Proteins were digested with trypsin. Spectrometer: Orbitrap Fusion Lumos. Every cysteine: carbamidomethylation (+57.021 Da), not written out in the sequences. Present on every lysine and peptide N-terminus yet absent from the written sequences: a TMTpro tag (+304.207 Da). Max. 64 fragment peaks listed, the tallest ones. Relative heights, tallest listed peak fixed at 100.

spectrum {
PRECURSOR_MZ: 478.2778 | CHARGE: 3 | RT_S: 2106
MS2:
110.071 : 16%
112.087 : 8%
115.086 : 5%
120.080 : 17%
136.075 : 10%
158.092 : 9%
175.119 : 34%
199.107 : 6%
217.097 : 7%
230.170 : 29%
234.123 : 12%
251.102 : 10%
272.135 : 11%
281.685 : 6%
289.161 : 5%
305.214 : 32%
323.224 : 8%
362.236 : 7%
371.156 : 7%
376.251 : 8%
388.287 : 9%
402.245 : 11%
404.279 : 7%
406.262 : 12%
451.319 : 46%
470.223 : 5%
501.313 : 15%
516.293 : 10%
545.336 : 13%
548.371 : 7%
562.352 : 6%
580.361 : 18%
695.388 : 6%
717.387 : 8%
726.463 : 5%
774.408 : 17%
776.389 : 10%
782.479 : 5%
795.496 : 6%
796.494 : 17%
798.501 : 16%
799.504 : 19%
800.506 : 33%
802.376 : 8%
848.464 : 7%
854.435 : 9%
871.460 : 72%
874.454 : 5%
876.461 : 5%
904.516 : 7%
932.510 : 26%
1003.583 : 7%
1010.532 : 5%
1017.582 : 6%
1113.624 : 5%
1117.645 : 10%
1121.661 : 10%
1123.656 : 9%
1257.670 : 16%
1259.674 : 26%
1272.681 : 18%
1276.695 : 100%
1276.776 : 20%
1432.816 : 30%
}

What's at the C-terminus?
Arginine, R.

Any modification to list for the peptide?
Modifications to report: none.

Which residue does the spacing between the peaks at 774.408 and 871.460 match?
The peaks are 97.052 apart, matching proline (P) with residue mass 97.053.

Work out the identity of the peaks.
imm(R-NH3) (112.087) | y1-NH3 (158.092) | y1 (175.119) | y2-NH3 (272.135) | b2++ (281.685) | y2 (289.161) | intact tag (305.214) | int PGSE (371.156) | y3 (402.245) | b1 (406.262) | int PGSEV (470.223) | y4 (501.313) | b7++ (516.293) | b2-NH3 (545.336) | y6 (717.387) | y7 (774.408) | y8-NH3 (854.435) | y8 (871.460) | a6 (904.516) | b6 (932.510) | y9-NH3 (1010.532) | precursor (1432.816)

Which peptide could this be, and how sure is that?
TRPGSEVLNR
Reliability: secure
Close rivals: nothing close

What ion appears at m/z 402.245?
You are looking at y3 at m/z 402.245, which corresponds to the last 3 residues (LNR), charge 1+.